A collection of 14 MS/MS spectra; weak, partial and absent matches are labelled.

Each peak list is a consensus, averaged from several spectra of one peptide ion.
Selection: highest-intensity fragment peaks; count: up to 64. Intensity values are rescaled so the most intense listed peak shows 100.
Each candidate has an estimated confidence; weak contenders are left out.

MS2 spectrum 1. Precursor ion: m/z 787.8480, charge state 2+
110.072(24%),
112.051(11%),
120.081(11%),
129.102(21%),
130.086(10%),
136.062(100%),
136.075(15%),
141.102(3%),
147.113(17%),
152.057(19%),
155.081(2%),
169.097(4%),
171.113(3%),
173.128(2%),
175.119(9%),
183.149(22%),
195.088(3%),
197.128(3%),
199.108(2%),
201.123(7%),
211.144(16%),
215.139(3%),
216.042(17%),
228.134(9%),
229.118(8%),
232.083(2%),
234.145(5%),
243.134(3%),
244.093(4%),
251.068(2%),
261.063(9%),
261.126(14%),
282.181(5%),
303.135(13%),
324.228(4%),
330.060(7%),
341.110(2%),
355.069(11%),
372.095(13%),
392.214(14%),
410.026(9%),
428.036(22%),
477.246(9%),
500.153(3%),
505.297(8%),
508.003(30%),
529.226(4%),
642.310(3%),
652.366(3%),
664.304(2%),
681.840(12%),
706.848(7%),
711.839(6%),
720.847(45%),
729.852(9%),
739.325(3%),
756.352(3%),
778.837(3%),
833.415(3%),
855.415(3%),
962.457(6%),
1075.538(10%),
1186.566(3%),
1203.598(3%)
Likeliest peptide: Y[Phospho]QQLENLESGWK, probability 0.99
Marked peaks:
mz,ion
129.102,y1-H2O
130.086,y1-NH3
136.075,imm Y
147.113,y1
216.042,a1
355.069,b2-NH3
372.095,b2
477.246,y4
500.153,b3
778.837,parent-H2O++
833.415,y7
962.457,y8
1075.538,y9
1186.566,y10-NH3
1203.598,y10

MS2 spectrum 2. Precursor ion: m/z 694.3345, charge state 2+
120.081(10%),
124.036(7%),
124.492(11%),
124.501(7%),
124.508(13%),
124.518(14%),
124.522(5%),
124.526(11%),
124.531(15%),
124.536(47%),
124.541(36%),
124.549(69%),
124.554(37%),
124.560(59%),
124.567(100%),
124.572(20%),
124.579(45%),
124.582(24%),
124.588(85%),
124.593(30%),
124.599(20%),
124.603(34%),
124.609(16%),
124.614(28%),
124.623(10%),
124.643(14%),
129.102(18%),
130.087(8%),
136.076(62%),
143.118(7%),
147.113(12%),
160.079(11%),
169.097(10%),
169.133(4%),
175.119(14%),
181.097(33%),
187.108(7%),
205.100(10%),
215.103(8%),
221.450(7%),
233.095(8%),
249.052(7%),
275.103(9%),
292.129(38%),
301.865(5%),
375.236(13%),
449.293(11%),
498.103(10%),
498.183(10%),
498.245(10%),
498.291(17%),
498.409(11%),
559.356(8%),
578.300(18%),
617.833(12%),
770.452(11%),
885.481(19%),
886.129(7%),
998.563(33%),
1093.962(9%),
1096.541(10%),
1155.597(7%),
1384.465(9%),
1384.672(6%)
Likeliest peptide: YQLDT[Phospho]QALSLR, probability 0.99
Marked peaks:
mz,ion
136.076,imm Y
175.119,y1
275.103,b2-NH3
292.129,b2
375.236,y3
559.356,y5
770.452,y7-H3PO4
885.481,y8-H3PO4
998.563,y9-H3PO4
1096.541,y9

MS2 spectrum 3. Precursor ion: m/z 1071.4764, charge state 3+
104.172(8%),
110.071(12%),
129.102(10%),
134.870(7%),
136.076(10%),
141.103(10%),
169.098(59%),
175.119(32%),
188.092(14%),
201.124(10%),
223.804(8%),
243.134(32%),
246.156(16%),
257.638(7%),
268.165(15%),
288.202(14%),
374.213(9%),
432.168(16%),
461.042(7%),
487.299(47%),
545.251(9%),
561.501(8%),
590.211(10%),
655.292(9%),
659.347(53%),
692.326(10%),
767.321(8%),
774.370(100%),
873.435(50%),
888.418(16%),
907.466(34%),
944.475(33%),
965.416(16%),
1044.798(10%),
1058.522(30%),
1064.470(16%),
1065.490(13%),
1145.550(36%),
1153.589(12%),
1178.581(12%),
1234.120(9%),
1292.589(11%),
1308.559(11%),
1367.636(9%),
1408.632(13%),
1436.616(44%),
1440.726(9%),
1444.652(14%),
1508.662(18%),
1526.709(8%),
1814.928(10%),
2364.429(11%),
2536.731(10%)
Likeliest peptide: YMHLFSGEVEDQ[Deamidated]PAVTDM[Oxidation]SNAVDGDLQAR, probability 0.99
Marked peaks:
mz,ion
110.071,imm H
136.076,imm Y
141.103,int. PA-CO
169.098,int. PA
175.119,y1
201.124,int. VT
246.156,y2
268.165,int. PAV
374.213,y3
432.168,b3
487.299,y4
545.251,b4
659.347,y6
692.326,b5
774.370,y7
873.435,y8
888.418,y17++
944.475,y9
965.416,b8
1058.522,y10
1064.470,b9
1065.490,parent-H2O+++
1145.550,y11
1292.589,y12
1308.559,b11
1444.652,y14-CH4SO
1508.662,y14

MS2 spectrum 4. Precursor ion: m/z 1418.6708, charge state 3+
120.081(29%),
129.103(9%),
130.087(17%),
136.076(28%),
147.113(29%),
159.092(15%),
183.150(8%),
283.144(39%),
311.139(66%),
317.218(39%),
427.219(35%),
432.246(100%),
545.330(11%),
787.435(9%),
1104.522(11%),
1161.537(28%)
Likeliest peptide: YFVPITDLWGGQLSYIGFTNFDWGSDLGDDSGNAIN[Deamidated]GIK, probability 0.60
Marked peaks:
mz,ion
120.081,imm F
129.103,y1-H2O
130.087,y1-NH3
136.076,imm Y
147.113,y1
159.092,imm W
283.144,a2
311.139,b2
317.218,y3
427.219,int. PITD
432.246,y4
545.330,y5
787.435,y8
1104.522,y11
1161.537,y12

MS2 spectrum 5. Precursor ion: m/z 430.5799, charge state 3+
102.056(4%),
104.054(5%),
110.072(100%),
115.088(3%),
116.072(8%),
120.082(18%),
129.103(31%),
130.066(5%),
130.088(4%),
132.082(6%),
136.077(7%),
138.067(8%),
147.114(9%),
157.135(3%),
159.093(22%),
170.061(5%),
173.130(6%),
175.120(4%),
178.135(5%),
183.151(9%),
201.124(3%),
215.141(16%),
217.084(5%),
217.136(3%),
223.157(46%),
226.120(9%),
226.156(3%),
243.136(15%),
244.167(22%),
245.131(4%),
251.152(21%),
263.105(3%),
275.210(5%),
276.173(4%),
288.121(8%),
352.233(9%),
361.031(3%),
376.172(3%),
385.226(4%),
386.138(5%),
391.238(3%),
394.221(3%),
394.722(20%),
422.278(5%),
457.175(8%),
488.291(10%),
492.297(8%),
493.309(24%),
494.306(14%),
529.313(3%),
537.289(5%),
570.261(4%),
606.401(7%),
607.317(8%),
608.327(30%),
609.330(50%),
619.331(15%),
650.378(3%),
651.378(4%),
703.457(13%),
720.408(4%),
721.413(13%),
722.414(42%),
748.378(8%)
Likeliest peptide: WSEALPIAFKK, probability 0.99
Marked peaks:
mz,ion
102.056,imm E
120.082,imm F
129.103,y1-H2O
130.088,y1-NH3
147.114,y1
159.093,imm W
275.210,y2
352.233,y6++
422.278,y3
493.309,y4
494.306,y4 isotope
606.401,y5
703.457,y6

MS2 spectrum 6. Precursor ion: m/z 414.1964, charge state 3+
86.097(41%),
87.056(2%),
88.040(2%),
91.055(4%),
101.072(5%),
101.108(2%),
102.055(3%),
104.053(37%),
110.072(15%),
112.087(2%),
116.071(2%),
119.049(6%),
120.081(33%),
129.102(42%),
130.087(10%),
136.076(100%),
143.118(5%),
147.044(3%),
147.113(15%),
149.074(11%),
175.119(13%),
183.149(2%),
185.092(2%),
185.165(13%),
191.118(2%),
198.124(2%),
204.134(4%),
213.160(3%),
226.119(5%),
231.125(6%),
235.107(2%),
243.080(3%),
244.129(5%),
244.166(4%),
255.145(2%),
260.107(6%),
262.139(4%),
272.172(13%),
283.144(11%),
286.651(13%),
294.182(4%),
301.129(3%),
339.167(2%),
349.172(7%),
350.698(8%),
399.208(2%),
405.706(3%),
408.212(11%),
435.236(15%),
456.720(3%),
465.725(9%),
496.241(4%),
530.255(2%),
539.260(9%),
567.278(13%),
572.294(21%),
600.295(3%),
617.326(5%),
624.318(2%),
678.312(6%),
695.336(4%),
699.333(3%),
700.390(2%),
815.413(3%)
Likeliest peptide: YFDN[Deamidated]KHYPR, probability 0.99
Marked peaks:
mz,ion
88.040,imm D
101.108,imm K
110.072,imm H
112.087,imm R-NH3
120.081,imm F
136.076,imm Y
175.119,y1
244.129,int. N[Deamidated]K
255.145,y2-NH3
272.172,y2
283.144,a2
286.651,y4++
301.129,int. HY
350.698,y5++
408.212,y6++
435.236,y3
456.720,y7-H2O++
465.725,y7++
530.255,y8-H2O++
539.260,y8++
572.294,y4
700.390,y5
815.413,y6

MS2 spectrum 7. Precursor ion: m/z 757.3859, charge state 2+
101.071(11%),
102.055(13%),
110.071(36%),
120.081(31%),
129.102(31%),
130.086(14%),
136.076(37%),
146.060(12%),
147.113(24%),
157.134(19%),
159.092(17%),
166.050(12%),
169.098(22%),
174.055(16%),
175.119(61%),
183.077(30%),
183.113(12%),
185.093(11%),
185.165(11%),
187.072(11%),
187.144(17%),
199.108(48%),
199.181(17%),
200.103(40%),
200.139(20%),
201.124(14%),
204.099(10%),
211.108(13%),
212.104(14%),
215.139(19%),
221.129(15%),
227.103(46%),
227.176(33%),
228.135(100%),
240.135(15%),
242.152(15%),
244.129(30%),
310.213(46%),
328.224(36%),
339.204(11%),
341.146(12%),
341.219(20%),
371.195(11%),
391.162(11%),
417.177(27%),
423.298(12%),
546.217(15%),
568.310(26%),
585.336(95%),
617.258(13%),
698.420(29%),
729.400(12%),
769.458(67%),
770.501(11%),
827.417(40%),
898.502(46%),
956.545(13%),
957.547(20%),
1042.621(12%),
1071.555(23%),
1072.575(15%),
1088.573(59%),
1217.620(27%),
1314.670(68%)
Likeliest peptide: AQPEW[Trp->Kynurenin]EALPAIER, probability 0.99
Marked peaks:
mz,ion
101.071,imm Q
102.055,imm E
159.092,imm W
175.119,y1
183.077,b2-NH3
200.103,b2
391.162,int. W[Trp->Kynurenin]EA
417.177,int. PEW[Trp->Kynurenin]
546.217,int. PEW[Trp->Kynurenin]E
568.310,y5-NH3
585.336,y5
617.258,int. PEW[Trp->Kynurenin]EA
698.420,y6
769.458,y7
898.502,y8
1071.555,y9-NH3
1072.575,y9-NH3 isotope
1088.573,y9
1217.620,y10
1314.670,y11

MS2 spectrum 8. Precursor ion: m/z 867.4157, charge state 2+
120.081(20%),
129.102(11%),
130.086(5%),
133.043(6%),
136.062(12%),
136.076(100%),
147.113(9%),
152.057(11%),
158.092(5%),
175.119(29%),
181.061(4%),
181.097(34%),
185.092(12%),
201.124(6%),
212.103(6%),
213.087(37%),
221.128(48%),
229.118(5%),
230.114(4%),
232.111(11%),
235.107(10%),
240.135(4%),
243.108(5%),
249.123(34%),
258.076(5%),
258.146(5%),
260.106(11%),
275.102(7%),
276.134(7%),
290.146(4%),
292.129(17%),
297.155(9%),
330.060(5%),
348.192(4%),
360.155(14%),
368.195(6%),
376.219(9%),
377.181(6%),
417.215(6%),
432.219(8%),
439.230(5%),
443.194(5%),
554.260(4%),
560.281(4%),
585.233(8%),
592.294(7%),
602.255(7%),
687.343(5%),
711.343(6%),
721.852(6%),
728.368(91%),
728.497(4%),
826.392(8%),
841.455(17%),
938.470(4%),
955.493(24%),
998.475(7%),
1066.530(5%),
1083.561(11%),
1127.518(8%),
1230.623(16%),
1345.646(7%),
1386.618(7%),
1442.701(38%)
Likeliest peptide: YQPDFQNLPAQAADR, probability 0.99
Marked peaks:
mz,ion
120.081,imm F
136.076,imm Y
158.092,y1-NH3
175.119,y1
185.092,int. PD-CO
213.087,int. PD
243.108,int. QN
275.102,b2-NH3
276.134,int. FQ
290.146,y2
292.129,b2
297.155,int. PAQ
360.155,int. PDF
368.195,int. PAQA
432.219,y4
439.230,int. PAQAA
554.260,int. PAQAAD
560.281,y5
602.255,int. PDFQN
711.343,y7-NH3
721.852,y13++
728.368,y7
841.455,y8
938.470,y9-NH3
955.493,y9
1066.530,y10-NH3
1083.561,y10
1230.623,y11
1345.646,y12
1442.701,y13

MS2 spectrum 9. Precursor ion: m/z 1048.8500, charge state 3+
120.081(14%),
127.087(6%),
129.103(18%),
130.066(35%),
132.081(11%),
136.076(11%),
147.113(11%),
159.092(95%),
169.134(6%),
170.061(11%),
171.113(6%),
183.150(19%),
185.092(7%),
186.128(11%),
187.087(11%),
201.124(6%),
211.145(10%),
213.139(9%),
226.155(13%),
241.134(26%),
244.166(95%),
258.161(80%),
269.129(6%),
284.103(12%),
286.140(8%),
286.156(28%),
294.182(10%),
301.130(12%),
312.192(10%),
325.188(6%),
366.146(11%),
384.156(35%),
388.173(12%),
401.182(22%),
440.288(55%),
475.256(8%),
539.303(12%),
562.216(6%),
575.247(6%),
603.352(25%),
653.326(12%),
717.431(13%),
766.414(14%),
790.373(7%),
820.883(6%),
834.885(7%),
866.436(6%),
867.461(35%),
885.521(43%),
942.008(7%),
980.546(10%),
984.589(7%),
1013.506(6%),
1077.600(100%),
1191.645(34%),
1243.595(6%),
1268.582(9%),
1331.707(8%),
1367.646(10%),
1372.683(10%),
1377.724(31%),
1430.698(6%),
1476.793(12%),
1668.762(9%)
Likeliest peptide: WVDPSFDQSKYDSIVWNPITYYPVPK, probability 0.99
Marked peaks:
mz,ion
120.081,imm F
129.103,y1-H2O
136.076,imm Y
147.113,y1
159.092,imm W
183.150,int. PI-CO
185.092,int. PS
201.124,int. SI
211.145,int. PI
226.155,y2-H2O
244.166,y2
258.161,a2
286.156,b2
294.182,int. PVP
301.130,int. WN
312.192,int. PIT
325.188,int. NPI
401.182,b3
440.288,y4
475.256,int. PITY
539.303,y9++
575.247,int. PSFDQ
603.352,y5
766.414,y6
834.885,b14++
867.461,y7
980.546,y8
1077.600,y9
1191.645,y10
1372.683,y23++
1377.724,y11
1476.793,y12
1668.762,b14

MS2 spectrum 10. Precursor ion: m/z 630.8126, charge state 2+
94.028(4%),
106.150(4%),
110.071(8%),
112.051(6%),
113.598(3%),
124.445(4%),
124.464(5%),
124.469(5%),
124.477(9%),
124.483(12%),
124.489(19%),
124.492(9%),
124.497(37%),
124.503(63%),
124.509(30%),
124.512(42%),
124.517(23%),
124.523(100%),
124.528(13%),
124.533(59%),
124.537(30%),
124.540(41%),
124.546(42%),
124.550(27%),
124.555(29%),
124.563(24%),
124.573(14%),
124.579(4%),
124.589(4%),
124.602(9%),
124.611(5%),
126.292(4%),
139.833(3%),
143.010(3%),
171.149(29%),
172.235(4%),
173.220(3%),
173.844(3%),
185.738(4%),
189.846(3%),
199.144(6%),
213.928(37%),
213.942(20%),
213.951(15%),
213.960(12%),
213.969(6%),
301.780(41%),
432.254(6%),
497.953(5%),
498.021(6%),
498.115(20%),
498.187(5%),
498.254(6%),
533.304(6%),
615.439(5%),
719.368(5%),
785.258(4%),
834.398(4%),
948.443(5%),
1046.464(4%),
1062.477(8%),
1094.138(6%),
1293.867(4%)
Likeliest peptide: VVNNDDATTGVR, probability 0.90
Marked peaks:
mz,ion
171.149,a2
199.144,b2
432.254,y4
533.304,y5
719.368,y7
834.398,y8
948.443,y9
1062.477,y10

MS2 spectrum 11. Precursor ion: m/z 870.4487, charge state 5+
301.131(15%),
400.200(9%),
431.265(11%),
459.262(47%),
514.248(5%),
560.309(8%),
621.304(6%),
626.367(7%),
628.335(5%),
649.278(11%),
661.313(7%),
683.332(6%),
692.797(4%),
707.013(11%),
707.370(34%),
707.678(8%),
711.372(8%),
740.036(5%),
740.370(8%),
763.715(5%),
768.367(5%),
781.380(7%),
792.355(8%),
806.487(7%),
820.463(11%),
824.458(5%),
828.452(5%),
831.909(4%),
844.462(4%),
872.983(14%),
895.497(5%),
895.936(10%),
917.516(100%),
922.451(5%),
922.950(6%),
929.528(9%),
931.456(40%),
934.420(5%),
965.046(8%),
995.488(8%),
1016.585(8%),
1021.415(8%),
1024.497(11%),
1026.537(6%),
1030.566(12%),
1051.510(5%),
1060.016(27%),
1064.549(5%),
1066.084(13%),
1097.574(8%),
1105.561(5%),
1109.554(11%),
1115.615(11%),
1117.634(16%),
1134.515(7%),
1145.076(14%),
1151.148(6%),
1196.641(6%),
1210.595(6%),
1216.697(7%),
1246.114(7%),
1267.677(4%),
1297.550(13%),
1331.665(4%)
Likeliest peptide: YHVNFMGGDLGKELTQAWAVAMALGVEDKVTVPLFEGVQK, probability 0.99
Marked peaks:
mz,ion
301.131,b2
400.200,b3
431.265,y4
459.262,y8++
514.248,b4
560.309,y5
621.304,b17+++
661.313,b5
683.332,b18+++
707.013,b19+++
707.370,y6
740.036,b20+++
740.370,b20+++ isotope
763.715,b21+++
781.380,b14++
792.355,b6
820.463,y7
831.909,b15++
872.983,y16++
895.936,b16++
917.516,y8
922.451,b17-H2O++
922.950,b17-NH3++
929.528,y17++
931.456,b17++
965.046,y18++
1016.585,y9
1024.497,b18++
1030.566,y19++
1051.510,b19-NH3++
1060.016,b19++
1066.084,y20++
1109.554,b20++
1115.615,y21++
1117.634,y10
1134.515,b10
1145.076,b21++
1151.148,y22++
1210.595,b22++
1216.697,y11
1246.114,b23++

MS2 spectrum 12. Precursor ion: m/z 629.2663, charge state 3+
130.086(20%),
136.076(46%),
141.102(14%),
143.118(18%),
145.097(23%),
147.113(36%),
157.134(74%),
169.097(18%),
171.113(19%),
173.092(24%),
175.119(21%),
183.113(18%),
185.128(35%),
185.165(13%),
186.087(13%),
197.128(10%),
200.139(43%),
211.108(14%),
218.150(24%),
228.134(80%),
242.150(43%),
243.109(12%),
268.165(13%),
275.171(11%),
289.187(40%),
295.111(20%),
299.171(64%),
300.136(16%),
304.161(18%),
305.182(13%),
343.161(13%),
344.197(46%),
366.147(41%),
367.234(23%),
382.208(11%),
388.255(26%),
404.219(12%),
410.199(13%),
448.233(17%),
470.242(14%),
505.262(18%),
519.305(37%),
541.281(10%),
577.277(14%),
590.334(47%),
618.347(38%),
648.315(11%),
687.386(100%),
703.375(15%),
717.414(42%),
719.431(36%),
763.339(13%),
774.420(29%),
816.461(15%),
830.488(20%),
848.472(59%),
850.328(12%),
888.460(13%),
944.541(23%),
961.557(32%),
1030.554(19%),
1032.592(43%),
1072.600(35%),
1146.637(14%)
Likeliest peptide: YSFEHADIC[Carbamidomethyl]DAEAMAR, probability 0.90
Marked peaks:
mz,ion
136.076,imm Y
175.119,y1
448.233,y4
577.277,y5
648.315,y6
763.339,y7
850.328,b7

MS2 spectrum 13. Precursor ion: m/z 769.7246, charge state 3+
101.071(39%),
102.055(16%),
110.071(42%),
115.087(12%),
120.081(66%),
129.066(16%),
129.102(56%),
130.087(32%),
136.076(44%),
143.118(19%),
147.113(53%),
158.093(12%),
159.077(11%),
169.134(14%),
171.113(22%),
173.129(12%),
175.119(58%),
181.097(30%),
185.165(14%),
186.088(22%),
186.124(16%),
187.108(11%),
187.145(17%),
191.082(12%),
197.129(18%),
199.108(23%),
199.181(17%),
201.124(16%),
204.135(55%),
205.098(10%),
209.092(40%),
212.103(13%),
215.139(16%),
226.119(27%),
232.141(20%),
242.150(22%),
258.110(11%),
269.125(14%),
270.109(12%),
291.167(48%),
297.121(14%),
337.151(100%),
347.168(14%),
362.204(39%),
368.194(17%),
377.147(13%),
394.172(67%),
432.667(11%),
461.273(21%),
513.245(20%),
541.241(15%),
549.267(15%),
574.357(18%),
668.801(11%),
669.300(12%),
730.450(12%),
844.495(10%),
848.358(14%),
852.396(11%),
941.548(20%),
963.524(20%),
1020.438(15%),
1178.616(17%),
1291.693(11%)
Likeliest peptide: EPQGFVADATINTPNGVLVASGK + a sodium ion in place of a proton (+21.982 Da) (site open), probability 0.90
Marked peaks:
mz,ion
101.071,imm Q
120.081,imm F
129.102,y1-H2O
130.087,y1-NH3
147.113,y1
186.124,y2-H2O
187.108,y2-NH3
204.135,y2
258.110,int. ADA
269.125,int. PNG
291.167,y3
362.204,y4
368.194,int. PNGV
377.147,b3
461.273,y5
574.357,y6
730.450,y8
844.495,y9
848.358,b8-H2O
941.548,y10
1020.438,b10-H2O

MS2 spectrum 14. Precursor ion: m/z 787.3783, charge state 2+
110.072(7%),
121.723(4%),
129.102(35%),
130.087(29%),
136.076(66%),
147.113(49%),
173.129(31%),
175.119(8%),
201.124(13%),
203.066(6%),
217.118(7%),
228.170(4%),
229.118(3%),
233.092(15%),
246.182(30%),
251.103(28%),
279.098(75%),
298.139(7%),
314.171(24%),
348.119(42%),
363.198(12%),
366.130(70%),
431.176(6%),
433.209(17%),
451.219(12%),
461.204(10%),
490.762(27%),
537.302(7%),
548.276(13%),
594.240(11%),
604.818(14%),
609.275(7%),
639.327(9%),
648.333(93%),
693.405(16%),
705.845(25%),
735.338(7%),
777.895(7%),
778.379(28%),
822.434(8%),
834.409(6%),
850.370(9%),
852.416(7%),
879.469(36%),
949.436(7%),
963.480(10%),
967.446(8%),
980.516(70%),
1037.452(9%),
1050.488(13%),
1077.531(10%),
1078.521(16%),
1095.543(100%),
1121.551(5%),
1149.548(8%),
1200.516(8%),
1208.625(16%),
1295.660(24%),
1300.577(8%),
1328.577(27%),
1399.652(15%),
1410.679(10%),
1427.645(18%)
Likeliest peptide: YDSIDTGERYQVK, probability 0.99
Marked peaks:
mz,ion
129.102,y1-H2O
130.087,y1-NH3
136.076,imm Y
147.113,y1
173.129,int. SI-CO
201.124,int. SI
203.066,int. DS
228.170,y2-H2O
229.118,int. ID
246.182,y2
251.103,a2
279.098,b2
348.119,b3-H2O
366.130,b3
431.176,int. DSID
461.204,b4-H2O
490.762,y8++
537.302,y4
548.276,y9++
594.240,b5
604.818,y10++
639.327,y11-H2O++
648.333,y11++
693.405,y5
705.845,y12++
778.379,parent-H2O++
879.469,y7
980.516,y8
1037.452,b9
1077.531,y9-H2O
1078.521,y9-NH3
1095.543,y9
1200.516,b10
1208.625,y10
1295.660,y11
1300.577,a11
1328.577,b11
1399.652,a12
1410.679,y12
1427.645,b12

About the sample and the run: Organism(s): Escherichia coli. Fragmentation technique: HCD.